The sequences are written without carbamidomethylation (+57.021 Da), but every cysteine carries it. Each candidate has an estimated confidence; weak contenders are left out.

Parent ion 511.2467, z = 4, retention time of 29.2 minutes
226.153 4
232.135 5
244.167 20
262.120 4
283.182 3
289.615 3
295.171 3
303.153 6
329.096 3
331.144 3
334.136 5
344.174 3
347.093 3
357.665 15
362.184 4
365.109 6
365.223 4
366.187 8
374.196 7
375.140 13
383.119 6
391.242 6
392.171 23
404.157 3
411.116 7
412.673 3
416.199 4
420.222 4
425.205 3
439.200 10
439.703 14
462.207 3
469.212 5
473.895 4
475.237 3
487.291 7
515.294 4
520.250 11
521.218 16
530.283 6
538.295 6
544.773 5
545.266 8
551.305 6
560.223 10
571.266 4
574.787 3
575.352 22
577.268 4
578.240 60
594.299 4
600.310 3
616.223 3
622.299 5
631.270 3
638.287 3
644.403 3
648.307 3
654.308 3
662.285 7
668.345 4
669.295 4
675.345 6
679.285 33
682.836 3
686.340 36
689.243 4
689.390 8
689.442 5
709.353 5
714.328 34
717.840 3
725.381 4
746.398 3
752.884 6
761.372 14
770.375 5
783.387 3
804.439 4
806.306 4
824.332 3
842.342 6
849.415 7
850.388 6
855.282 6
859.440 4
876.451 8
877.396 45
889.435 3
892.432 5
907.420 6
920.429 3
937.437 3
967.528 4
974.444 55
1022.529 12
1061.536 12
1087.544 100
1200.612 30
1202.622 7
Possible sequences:
1) SRFEGHYPILYTGECGR [0.99]
Modified residues: only the fixed ones
Precursor mass error: +4.9 ppm
Bond coverage: 11 of 16
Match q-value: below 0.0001
Source protein: Glycine dehydrogenase (decarboxylating) (gcvP, A5FMT0)
Position in protein: 785-801
Organism: Flavobacterium johnsoniae
Precursor neutral mass: 2040.958 Da
Marked peaks: 331.144 is y6-H2O(2+), 334.136 is int(FEG), 357.665 is b6(2+), 375.140 is y3-NH3, 392.171 is y3, 412.673 is y7-H2O(2+), 439.200 is b7(2+), 469.212 is y8-H2O(2+), 487.291 is int(YPIL), 520.250 is b4, 521.218 is y4, 560.223 is y5-H2O, 577.268 is b5, 578.240 is y5, 679.285 is y6, 686.340 is a6, 714.328 is b6, 761.372 is b13(2+), 824.332 is y7-H2O, 842.342 is y7, 877.396 is b7, 937.437 is y8-H2O, 974.444 is b8, 1087.544 is b9, 1200.612 is b10

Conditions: The sample was taken from Flavobacterium johnsoniae. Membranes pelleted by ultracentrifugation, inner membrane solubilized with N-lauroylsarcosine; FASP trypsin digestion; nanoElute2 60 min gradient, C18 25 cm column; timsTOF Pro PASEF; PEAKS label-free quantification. Proteins were digested with trypsin. The data come from timsTOF Pro.